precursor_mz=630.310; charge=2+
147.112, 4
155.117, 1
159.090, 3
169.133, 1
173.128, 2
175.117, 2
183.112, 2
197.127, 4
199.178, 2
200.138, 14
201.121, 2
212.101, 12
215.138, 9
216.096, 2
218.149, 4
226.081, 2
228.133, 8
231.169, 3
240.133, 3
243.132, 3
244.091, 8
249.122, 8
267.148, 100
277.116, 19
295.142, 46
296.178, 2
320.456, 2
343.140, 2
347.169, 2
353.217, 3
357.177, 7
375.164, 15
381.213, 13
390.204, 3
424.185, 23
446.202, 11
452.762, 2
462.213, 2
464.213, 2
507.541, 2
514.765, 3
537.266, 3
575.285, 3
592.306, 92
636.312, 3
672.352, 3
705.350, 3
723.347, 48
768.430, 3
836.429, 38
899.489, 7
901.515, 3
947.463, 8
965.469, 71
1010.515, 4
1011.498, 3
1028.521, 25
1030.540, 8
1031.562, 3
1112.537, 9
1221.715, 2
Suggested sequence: FFEIMPNYAK [high]
Molecular formula: C61H86N12O15S
Share of listed intensity explained: 80%
Bond coverage: 8 of 9
Peptide ends: one end was not made by the enzyme
Order not shown by the fragments: P6-N7
Fragment assignments: [(267.148, "a2"), (592.306, "y5"), (965.469, "y8"), (723.347, "y6"), (295.142, "b2"), (836.429, "y7"), (424.185, "b3"), (277.116, "int FE"), (375.164, "int PNY"), (200.138, "y2-H2O"), (381.213, "y3"), (212.101, "int PN"), (446.202, "int PNYA"), (1112.537, "y9"), (215.138, "int EI-CO"), (947.463, "y8-H2O"), (249.122, "int FE-CO"), (147.112, "y1"), (218.149, "y2"), (575.285, "y5-NH3"), (243.132, "int EI"), (537.266, "b4"), (343.140, "int MPN"), (201.121, "y2-NH3")]

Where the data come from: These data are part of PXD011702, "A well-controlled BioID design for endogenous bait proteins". Sample from Homo sapiens. Sample details: strain: HCT116; material: cells; treatment: doxorubicin and biotin; dose: doxorubicin 1 µM; biotin 50 µM; time: 24 h; medium: McCoy's 5A with dialyzed FBS; extract: streptavidin enrichment of biotinylated proteins. Protein digestion was performed with trypsin. Instrument for these spectra: Q Exactive. Processing: isotope clusters collapsed and converted to charge 1; other peaks left as measured.